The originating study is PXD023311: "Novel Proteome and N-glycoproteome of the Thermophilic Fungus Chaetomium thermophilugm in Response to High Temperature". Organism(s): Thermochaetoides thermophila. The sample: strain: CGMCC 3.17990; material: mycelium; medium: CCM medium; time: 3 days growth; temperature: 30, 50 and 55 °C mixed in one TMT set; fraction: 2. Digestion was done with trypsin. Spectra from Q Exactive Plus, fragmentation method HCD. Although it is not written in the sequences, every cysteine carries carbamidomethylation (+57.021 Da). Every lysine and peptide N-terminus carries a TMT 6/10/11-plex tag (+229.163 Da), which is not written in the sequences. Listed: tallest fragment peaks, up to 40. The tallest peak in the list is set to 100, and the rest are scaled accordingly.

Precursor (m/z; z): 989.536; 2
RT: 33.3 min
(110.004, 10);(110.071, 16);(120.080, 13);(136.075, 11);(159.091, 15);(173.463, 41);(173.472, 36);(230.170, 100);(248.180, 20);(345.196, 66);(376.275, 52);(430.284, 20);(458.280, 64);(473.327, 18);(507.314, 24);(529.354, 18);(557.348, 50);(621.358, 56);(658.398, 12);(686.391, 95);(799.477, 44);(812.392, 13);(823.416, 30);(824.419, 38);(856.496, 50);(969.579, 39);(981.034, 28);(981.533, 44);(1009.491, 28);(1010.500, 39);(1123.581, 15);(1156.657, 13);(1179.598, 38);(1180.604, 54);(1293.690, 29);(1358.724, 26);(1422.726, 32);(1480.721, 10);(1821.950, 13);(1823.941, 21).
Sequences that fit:
1) DLVELGLWSDNMK [0.99]
PTMs: only the fixed ones | Molecular formula: C83[13C]8H146N18[15N]2O26S | Monoisotopic mass: 1977.0647 Da | Backbone bonds with an ion: 11 of 12 | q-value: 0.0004 | Organism: Chaetomium thermophilum | Observed mass: 1977.057 Da
Peak annotations:
imm(W) 159.09
tag ion 230.17
b1 345.20
y1 376.28
a2 430.28
b2 458.28
y2 507.31
a3 529.35
b3 557.35
y3 621.36
a4 658.40
b4 686.39
b5 799.48
y5 823.42
b6 856.50
b7 969.58
y6 1009.49
y8 1179.60
y8 isotope 1180.60